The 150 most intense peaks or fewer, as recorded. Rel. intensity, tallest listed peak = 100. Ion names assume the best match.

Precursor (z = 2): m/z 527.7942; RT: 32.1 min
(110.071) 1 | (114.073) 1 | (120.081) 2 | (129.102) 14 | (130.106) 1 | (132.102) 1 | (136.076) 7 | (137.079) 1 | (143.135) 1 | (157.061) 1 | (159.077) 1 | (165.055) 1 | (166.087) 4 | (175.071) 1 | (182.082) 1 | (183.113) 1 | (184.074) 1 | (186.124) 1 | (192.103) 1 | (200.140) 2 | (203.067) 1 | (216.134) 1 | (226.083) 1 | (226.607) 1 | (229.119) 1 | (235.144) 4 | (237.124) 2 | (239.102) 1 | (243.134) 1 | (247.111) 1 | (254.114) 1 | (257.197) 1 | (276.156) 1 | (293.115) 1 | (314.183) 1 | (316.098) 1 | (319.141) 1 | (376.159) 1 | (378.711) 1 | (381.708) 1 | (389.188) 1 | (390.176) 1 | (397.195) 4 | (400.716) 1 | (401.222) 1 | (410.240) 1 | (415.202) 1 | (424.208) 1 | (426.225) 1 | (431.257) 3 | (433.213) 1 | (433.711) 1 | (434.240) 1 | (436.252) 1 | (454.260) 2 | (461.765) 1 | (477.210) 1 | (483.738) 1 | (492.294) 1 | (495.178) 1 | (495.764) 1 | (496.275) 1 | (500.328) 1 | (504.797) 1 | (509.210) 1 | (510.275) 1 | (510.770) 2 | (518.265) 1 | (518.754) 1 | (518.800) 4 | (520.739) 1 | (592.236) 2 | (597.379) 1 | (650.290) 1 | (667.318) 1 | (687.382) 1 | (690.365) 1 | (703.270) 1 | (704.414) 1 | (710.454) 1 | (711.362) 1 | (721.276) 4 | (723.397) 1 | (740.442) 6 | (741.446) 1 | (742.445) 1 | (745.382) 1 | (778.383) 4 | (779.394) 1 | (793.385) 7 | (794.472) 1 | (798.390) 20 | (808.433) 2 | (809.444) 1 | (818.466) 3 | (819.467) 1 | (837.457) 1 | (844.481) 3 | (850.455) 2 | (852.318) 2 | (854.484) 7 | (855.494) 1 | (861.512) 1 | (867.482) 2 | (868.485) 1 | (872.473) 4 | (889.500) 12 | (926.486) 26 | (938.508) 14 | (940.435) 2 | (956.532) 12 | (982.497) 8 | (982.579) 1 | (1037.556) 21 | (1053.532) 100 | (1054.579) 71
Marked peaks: y1 = 166.087; y2 = 237.124; y6 = 711.362; y7 = 798.390; y8 = 926.486; b2 = 257.197; b4 = 500.328; b7 = 818.466; b8 = 889.500; y4-H2O = 390.176; b7-NH3^2 = 401.222; b8-NH3 = 872.473; b8-H2O^2 = 436.252; a8 = 861.512; precursor = 1054.579; Imm-F = 120.081; b7 M+1 = 819.467
Potential peptides: {"KKSRFGNAF": 0.99}
Elemental formula: C48H75N15O12; Calculated monoisotopic mass: 1053.5720 Da; Precursor mass error: +1.8 ppm; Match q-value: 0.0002; Protein: Pre-mRNA-processing-splicing factor 8 (PRPF8, Q6P2Q9); Organism: Homo sapiens; Order not fixed by the main ion series: F5-N7
Likely also present: DSMEDTGHY (2+), giving y1 = 182.082; b2 = 203.067; y2 = 319.141; y3 = 376.159; y4 = 477.210; y5 = 592.236; y6 = 721.276; y7 = 852.318

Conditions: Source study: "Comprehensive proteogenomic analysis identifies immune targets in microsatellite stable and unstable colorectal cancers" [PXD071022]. Biological source: Homo sapiens. The sample: material: primary tumor tissue (colon); clinical group: colorectal adenocarcinoma; extract: HLA class I peptides (W6/32 immunoprecipitation). The samples were not digested with a protease. The instrument in this experiment was Orbitrap Ascend.